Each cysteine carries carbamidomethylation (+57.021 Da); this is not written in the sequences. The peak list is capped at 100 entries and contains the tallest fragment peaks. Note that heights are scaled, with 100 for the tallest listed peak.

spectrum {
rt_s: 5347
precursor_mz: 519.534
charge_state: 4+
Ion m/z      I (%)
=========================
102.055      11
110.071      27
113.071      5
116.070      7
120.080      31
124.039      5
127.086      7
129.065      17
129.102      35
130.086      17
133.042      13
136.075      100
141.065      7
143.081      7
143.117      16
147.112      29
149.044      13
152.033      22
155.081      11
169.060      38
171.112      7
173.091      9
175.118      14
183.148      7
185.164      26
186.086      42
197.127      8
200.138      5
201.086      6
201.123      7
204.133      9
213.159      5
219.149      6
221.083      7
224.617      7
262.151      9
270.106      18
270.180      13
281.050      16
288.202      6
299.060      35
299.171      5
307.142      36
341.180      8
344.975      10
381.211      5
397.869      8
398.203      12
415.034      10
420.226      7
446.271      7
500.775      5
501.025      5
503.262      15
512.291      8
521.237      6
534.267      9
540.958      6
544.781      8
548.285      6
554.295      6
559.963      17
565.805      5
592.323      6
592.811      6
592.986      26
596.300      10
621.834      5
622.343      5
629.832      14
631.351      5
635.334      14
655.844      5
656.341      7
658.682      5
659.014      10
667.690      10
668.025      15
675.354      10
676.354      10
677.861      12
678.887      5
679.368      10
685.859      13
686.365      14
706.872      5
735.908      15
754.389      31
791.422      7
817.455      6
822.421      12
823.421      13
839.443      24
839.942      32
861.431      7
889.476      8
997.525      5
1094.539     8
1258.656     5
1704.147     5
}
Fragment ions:
mz,ion
186.09,b_2
169.06,b_2-17
307.14,y_2
129.10,y_1-18
839.94,y_15^2+ 13C
754.39,y_13^2+
147.11,y_1
110.07,immonium H
592.99,y_16^3+
839.44,y_15^2+
270.11,int PGD
130.09,y_1-17
559.96,y_15^3+
503.26,y_13^3+
686.37,y_12^2+ 13C
629.83,b_12^2+
685.86,y_12^2+
270.18,int IVG
133.04,immonium C(cam)
677.86,b_13-17^2+
534.27,y_4
420.23,y_3
540.96,y_14^3+
817.46,y_7
1258.66,b_12
381.21,b_4-17
299.17,b_3
621.83,y_11^2+
Interpretation: GQIVGIHQRPGDLGLNICK (99%)
Molecular formula: C89H151N29O26S
Matched intensity: 40%
Bond coverage: 12 of 18
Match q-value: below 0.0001
Precursor neutral mass: 2074.107 Da
Order taken from the database: G1-Q2, R9-D12, L13-L15

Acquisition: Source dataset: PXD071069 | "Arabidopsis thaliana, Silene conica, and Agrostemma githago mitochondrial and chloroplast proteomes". Conditions of this sample: organism: Arabidopsis thaliana; strain: Col-0; material: purified chloroplasts from rosette leaves; time: about 9 weeks after sowing; medium: potting mix, short day (10 h light); extract: PreOmics iST lysis, S-trap tryptic digest. Enzymatic digestion was performed using trypsin. Fragmentation by HCD; spectra measured on Q Exactive HF.